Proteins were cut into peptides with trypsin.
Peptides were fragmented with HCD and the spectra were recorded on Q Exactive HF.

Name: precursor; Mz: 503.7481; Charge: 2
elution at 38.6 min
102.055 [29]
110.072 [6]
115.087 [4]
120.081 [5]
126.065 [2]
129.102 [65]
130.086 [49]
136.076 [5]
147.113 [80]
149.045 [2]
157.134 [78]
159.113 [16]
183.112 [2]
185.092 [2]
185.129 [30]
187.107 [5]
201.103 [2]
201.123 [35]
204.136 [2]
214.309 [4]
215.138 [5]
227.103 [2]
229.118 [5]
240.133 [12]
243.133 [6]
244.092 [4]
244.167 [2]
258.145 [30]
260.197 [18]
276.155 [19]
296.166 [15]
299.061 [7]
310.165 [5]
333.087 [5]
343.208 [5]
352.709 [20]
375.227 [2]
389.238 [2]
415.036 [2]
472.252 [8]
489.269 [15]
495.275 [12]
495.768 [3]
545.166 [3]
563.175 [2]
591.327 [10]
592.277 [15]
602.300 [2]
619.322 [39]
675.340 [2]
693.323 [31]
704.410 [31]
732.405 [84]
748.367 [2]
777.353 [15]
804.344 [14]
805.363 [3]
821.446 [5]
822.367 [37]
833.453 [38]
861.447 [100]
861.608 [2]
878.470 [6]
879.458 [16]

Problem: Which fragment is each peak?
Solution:
ion	m/z
y1 +K	147.113
y2 +L	260.197
y3 +D	375.227
y5 +GG	489.269
y6 +C	592.277
y7 +T	693.323
y8 +E	822.367
b2 +AL	185.129
y1-18	129.102
y1-17	130.086
a2	157.134
internal-CGGD	333.087
immonium E	102.055

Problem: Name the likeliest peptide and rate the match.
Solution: ALETCGGDLK [secure]